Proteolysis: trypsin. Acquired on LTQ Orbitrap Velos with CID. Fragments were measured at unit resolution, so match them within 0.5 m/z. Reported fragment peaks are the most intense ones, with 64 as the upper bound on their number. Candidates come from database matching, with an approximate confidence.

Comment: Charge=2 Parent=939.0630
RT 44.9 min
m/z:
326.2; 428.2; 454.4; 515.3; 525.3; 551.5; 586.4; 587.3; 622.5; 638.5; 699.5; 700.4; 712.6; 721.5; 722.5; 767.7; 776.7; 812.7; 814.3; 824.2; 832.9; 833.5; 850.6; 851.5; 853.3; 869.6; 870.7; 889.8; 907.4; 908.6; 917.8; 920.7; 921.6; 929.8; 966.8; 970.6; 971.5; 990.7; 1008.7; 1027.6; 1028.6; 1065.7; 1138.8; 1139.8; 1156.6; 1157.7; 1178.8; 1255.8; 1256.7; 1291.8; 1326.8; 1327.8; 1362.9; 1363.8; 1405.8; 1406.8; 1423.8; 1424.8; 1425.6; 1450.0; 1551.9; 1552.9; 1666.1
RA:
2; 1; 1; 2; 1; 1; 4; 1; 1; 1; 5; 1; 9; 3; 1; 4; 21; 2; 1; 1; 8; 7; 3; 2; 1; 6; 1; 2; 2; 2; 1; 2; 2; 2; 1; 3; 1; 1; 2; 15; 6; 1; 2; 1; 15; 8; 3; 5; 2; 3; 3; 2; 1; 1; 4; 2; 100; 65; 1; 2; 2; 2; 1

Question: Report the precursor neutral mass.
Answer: 1876.111 Da. Working: subtract the proton mass 1.00728 from the m/z, then multiply by 2.

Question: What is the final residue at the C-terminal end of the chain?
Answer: R (arginine).

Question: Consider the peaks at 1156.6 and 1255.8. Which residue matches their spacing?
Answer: The spacing comes out at 99.2. That corresponds to valine (V), residue mass 99.1.

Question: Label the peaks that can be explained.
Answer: 515.3 = y5, 586.4 = y6, 699.5 = y7, 812.7 = y8, 869.6 = y9, 970.6 = y10, 1027.6 = y11, 1156.6 = y12, 1255.8 = y13, 1326.8 = y14, 1423.8 = y15, 712.6 = y15++, 776.7 = y16++, 832.9 = y17++, 721.5 = b7, 850.6 = b8, 1008.7 = b10, 1065.7 = b11, 1178.8 = b12, 1291.8 = b13, 1362.9 = b14, 1405.8 = y15-H2O, 767.7 = y16-H2O++, 833.5 = b8-NH3, 587.3 = y6 isotope, 700.4 = y7 isotope, 722.5 = b7 isotope, 870.7 = y9 isotope, 971.5 = y10 isotope, 1028.6 = y11 isotope, 1157.7 = y12 isotope, 1256.7 = y13 isotope, 1327.8 = y14 isotope, 1363.8 = b14 isotope, 1424.8 = y15 isotope

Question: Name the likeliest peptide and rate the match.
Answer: VILKPAVEGTGIIASGPVR (high)